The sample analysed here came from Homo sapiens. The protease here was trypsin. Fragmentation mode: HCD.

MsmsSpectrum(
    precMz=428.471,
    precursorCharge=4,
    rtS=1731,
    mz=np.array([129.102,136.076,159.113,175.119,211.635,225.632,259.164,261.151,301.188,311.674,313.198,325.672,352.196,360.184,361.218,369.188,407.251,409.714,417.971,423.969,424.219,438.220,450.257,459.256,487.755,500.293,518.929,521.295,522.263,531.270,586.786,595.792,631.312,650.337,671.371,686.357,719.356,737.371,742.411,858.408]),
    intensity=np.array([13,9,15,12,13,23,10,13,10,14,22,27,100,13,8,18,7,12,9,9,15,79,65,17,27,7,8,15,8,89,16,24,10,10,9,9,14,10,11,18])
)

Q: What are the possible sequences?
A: (+43.01)-LRHAESVGDGERVSR
Match probability: 0.99
Close rivals: none found

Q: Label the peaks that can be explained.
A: {"352.196": "y6^2", "531.270": "y10^2", "438.220": "y8^2", "450.257": "b3", "325.672": "b5^2", "487.755": "y9^2", "595.792": "y11^2", "225.632": "b3^2", "313.198": "b2", "858.408": "y8-NH3", "369.188": "b6^2", "586.786": "y11-H2O^2", "424.219": "prec-NH3^4", "521.295": "b4", "719.356": "b6-H2O", "129.102": "a1", "261.151": "b4^2", "360.184": "b6-H2O^2", "409.714": "y7^2", "175.119": "y1", "631.312": "y12^2", "737.371": "b6", "259.164": "y4^2", "650.337": "b5", "686.357": "y6-NH3", "423.969": "prec-H2O^4", "518.929": "y14^3", "361.218": "y3", "522.263": "y10-H2O^2", "500.293": "y4-NH3"}

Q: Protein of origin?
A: Alpha-2-macroglobulin receptor-associated protein (LRPAP1, P30533), residues 305 to 319.

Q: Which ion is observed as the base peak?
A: The ion y6^2 accounts for m/z 352.196: the last 6 residues (GERVSR), charge 2+.

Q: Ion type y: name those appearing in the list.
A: y1, y3, y4, y6, y7, y8, y9, y10, y11, y12 and y14.